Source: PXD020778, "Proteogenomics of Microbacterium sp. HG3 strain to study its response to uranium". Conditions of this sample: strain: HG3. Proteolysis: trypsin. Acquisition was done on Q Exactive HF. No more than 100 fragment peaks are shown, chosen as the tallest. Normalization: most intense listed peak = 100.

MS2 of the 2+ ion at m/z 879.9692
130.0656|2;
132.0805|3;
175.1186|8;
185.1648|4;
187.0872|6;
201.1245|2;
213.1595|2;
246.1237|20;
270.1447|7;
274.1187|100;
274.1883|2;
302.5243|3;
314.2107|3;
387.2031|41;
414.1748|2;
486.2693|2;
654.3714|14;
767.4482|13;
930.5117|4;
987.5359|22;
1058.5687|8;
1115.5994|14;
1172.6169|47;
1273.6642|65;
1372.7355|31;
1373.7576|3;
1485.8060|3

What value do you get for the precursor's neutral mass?
1757.924 Da, calculated as (m/z − 1.00728) × 2.

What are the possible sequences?
- SWIVTGGAGYIGSHVVR: 0.99

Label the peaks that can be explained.
175.1186 → y1
274.1883 → y2
654.3714 → y6
767.4482 → y7
930.5117 → y8
987.5359 → y9
1058.5687 → y10
1115.5994 → y11
1172.6169 → y12
1273.6642 → y13
1372.7355 → y14
1485.8060 → y15
274.1187 → b2
387.2031 → b3
486.2693 → b4
246.1237 → a2
185.1648 → internal IV-28
201.1245 → internal VT
213.1595 → internal IV

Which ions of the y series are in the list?
y1, y2, y6, y7, y8, y9, y10, y11, y12, y13, y14 and y15.

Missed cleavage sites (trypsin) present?
None were missed.

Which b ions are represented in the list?
b2, b3 and b4.